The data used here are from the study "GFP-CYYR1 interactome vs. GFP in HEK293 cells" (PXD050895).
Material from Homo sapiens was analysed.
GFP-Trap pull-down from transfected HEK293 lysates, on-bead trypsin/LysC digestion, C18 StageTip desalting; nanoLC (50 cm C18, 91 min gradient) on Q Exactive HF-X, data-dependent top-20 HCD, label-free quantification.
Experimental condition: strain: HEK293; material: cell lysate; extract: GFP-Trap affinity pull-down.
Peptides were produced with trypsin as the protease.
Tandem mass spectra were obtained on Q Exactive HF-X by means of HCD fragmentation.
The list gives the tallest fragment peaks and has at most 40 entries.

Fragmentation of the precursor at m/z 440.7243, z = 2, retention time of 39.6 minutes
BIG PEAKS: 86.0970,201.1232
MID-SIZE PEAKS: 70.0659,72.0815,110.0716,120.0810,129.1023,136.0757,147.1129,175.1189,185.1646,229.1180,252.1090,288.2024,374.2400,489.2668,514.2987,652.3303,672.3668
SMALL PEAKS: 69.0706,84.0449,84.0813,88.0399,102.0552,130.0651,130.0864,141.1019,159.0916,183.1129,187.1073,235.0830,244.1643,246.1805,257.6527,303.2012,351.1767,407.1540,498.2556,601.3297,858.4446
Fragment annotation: 147.1129 (y1+ +K), 246.1805 (y2+ +V), 303.2012 (y3+ +G), 374.2400 (y4+ +A), 489.2668 (y5+ +D), 652.3303 (y6+ +Y), 229.1180 (b2+ +DL), 129.1023 (y1-H2O+), 130.0864 (y1-NH3+), 88.0399 (a1+), 201.1232 (a2+), 407.1540 (internal YDAG), 72.0815 (imm(V)), 84.0813 (imm(K-NH3)), 86.0970 (imm(L/I)), 136.0757 (imm(Y))
Top candidate: DLYDAGVK
Probability correct: 99%
Mass error: +0.3 ppm
Bonds covered: 6 of 7
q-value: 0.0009
Measured neutral mass: 879.434 Da
Order not shown by the fragments: D1-L2
Another precursor seems to contribute: IVNHWASPELR, 3+, precursor 441.24. Ions: 175.1189 (y1+), 288.2024 (y2+), 514.2987 (y4+), 601.3297 (y5+), 672.3668 (y6+), 858.4446 (y7+)